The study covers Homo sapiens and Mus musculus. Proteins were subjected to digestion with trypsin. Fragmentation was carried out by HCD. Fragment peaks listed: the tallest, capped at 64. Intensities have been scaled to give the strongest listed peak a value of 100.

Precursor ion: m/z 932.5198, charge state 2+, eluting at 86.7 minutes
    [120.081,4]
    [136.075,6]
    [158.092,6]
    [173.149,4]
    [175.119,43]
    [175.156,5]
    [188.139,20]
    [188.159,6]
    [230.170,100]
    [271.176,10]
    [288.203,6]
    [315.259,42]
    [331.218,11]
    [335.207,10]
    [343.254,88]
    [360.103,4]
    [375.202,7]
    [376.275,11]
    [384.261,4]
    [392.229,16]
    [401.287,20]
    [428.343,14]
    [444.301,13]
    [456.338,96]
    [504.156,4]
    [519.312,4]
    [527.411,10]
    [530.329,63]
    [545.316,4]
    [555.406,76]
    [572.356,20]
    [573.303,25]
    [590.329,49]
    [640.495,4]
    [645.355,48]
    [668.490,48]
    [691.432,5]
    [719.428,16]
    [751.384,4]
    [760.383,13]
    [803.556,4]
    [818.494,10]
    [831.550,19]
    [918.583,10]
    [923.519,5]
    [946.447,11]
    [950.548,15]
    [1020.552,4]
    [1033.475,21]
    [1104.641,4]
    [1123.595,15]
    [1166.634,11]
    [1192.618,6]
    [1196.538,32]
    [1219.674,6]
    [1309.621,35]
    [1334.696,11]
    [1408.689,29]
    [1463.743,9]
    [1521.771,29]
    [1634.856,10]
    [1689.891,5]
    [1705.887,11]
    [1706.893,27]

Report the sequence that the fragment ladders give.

The precursor appears at m/z 932.5198 with charge 2+; its neutral mass is 1863.025 Da.

We read the y series from the C-terminus, starting from water plus a proton (19.018):
y1 175.119: +156.101 = R
y2 288.203: +113.084 = L/I
y3 401.287: +113.084 = L/I
y4 530.329: +129.042 = E
y5 645.355: +115.026 = D
y6 760.383: +115.028 = D
y ion 946.447: +186.064 = a mass that would fit W, or A + D, or E + G
y ion 1033.475: +87.028 = S
y ion 1196.538: +163.063 = Y
y ion 1309.621: +113.083 = L/I
y ion 1408.689: +99.068 = V
y ion 1521.771: +113.082 = L/I
Going from the last y ion to the whole peptide (MH+): 342.26 = L/I with the terminal +229.16

b fragments, read from the N-terminus, starting with one proton (1.007):
b1 343.254: +342.247 = L/I with the terminal +229.16
b2 456.338: +113.084 = L/I
b3 555.406: +99.068 = V
b4 668.490: +113.084 = L/I
b5 831.550: +163.060 = Y
b6 918.583: +87.033 = S
b8 1104.641: +186.058 = a mass that would fit A + D, or E + G
b9 1219.674: +115.033 = D
b10 1334.696: +115.022 = D
b11 1463.743: +129.047 = E
Remainder from the last b ion to MH+ minus water: 382.28 = residues left unassigned

So far the sequence reads [TMT6plex]-LLVLYS<186.058>DDELLR, with masses in place of the unread parts. Each L may be isoleucine.

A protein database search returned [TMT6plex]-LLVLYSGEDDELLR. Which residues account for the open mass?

GE accounts for the 186.058 gap (calc. 186.064).
Its calculated mass is 1863.019 Da, and the precursor gives 1863.025.

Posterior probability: 0.99
Annotation:
- imm Y, 136.08
- y(1)-17, 158.09
- y(1), 175.12
- intact tag, 230.17
- y(2)-17, 271.18
- y(2), 288.20
- a(1), 315.26
- b(1), 343.25
- int(EDD), 360.10
- y(3)-17, 384.26
- y(3), 401.29
- a(2), 428.34
- b(2), 456.34
- a(3), 527.41
- y(4), 530.33
- b(3), 555.41
- a(4), 640.50
- y(5), 645.36
- b(4), 668.49
- y(6), 760.38
- a(5), 803.56
- b(5), 831.55
- b(6), 918.58
- precursor-18^2, 923.52
- y(8), 946.45
- y(9), 1033.48
- b(8), 1104.64
- y(10), 1196.54
- b(9), 1219.67
- y(11), 1309.62
- b(10), 1334.70
- y(12), 1408.69
- b(11), 1463.74
- y(13), 1521.77